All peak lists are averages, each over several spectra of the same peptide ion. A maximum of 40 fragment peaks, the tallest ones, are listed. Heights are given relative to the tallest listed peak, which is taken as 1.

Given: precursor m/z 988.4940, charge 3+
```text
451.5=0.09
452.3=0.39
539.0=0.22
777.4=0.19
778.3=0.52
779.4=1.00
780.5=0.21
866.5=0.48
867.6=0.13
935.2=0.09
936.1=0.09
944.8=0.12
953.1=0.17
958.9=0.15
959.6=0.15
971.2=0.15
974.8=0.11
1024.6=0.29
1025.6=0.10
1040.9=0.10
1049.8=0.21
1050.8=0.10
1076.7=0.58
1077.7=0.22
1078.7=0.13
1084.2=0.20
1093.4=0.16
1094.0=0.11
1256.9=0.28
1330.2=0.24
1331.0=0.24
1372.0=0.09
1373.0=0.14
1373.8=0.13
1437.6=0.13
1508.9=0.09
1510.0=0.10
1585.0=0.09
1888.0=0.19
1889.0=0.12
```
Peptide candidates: {"[+304.2054]-FPASAFVGNDC[+57.0215]LC[+57.0215]GSPLSPC[+57.0215]K[+304.2054]A": "90%"}
Formula: C115[13C]14H203N33[15N]2O38S3; Bond coverage: 7 of 21
Matched peaks: {"y4": 779.4, "y5": 866.5, "y7": 1076.7, "y7^2": 539.0, "y21^2": 1256.9, "b1": 452.3, "b5": 778.3, "b7": 1024.6, "b15": 1888.0, "b15^2": 944.8, "b17^2": 1049.8, "b21^2": 1437.6, "b18-H2O^2": 1084.2, "b18^2 or y17^2": 1093.4, "y4 M+1": 780.5, "y5 M+1": 867.6, "b7 M+1": 1025.6, "y7 M+1": 1077.7, "b15 M+1": 1889.0}

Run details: Organism(s): Arabidopsis thaliana. Fragmentation was done with CID. Fragments were measured at unit resolution, so match them within 0.5 m/z.